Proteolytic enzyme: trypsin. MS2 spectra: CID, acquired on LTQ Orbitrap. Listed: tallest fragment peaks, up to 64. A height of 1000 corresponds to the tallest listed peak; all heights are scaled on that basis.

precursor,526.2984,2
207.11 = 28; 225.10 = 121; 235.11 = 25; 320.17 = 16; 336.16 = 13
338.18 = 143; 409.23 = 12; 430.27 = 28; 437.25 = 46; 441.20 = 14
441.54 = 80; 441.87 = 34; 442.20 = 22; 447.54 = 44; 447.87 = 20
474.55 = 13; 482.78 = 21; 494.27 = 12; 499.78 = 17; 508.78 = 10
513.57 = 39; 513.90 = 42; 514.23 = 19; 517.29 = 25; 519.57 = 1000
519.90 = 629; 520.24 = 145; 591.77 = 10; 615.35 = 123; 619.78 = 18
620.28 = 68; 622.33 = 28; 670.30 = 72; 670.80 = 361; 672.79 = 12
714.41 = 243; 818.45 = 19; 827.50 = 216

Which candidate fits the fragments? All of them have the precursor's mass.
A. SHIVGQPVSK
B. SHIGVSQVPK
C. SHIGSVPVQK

Candidate A: SHIVGQPVSK. Count the b and y ions that match: 11 for A, 6 for B and 5 for C.

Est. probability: 0.99
Matched peaks:
y4: 430.27
y6: 615.35
y7: 714.41
y8: 827.50
y9++: 482.78
b2: 225.10
b3: 338.18
b4: 437.25
b5: 494.27
b6: 622.33
b8: 818.45
b3-H2O: 320.17
precursor-H2O++: 517.29